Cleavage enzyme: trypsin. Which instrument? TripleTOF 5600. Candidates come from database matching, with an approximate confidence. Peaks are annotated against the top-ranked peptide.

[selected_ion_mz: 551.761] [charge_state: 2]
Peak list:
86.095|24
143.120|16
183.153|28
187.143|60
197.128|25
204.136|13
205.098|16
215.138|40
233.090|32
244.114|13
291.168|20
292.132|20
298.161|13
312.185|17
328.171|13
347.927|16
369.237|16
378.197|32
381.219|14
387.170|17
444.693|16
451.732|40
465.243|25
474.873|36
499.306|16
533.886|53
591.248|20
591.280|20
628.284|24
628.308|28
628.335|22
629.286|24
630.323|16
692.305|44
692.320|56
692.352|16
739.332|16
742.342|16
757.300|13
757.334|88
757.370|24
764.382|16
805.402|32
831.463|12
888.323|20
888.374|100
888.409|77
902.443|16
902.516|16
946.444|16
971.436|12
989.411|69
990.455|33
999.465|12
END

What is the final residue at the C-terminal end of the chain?
Residue: lysine (K).

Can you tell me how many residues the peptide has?
10 residues.

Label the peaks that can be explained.
y2 +GK = 204.136 | y3 +S = 291.168 | y4 +S = 378.197 | y6 +YS = 628.284 | y7 +E = 757.334 | y8 +M = 888.374 | y8²⁺ = 444.693 | y9 +T = 989.411 | b2 +IT = 215.138 | y7-H2O = 739.332 | b2-H2O = 197.128 | b3-H2O = 328.171 | a2 = 187.143 | imm. L/I = 86.095

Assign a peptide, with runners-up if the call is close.
ITMEYSSSGK
Est. probability: 0.99

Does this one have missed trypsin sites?
It has none.